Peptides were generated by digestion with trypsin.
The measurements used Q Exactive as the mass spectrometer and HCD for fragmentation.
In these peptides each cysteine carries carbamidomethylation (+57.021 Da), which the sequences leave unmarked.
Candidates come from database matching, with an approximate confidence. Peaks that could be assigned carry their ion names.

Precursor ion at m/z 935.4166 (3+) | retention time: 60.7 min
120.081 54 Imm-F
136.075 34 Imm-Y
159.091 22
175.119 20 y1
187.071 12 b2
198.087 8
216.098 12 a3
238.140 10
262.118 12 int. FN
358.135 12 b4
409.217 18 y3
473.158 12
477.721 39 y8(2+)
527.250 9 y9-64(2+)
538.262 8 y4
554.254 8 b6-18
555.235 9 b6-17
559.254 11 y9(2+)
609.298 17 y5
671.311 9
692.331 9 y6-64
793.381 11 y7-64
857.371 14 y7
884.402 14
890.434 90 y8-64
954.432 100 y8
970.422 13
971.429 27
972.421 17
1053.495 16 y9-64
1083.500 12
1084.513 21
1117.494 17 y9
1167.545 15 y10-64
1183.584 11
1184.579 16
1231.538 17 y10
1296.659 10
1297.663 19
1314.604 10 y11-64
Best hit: GEGNTIEYFVNTTFNYPTM(+15.99)AEAYR (confidence 0.90)
Calculated mass: 2803.2436 Da
Precursor error: -5.6 ppm
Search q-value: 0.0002
Order not fixed by the main ion series: G1-E2, G3-N4, T5-F14, T18-M19, A22-Y23